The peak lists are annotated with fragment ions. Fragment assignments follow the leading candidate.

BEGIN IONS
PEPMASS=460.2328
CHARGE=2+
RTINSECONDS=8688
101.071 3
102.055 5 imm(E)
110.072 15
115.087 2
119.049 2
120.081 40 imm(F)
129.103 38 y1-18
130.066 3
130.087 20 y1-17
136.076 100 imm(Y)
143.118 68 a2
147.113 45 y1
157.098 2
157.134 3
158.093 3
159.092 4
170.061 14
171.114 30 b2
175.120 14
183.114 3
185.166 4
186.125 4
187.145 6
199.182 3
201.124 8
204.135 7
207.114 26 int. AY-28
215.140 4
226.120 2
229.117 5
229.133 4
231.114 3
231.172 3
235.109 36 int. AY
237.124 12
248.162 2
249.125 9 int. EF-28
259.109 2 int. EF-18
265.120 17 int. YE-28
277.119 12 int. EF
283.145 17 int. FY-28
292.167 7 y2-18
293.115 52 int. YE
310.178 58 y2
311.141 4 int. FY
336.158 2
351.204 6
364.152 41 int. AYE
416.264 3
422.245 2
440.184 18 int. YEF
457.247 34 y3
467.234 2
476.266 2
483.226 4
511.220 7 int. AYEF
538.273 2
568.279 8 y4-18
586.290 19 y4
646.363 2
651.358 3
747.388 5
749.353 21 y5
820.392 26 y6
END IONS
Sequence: VAYEFYK
Confidence: almost certain
Modifications: none; Formula: C46H62N8O12; Monoisotopic mass: 918.4487 Da; Explained intensity: 82%; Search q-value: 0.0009; Observed mass: 918.451 Da; Stretches of unproven order: none

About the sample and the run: Experimental condition: organism: human gut metagenome; material: feces; clinical group: healthy. Cleaved with trypsin. The fragmentation method was HCD, and the measurements were made on orbitrap.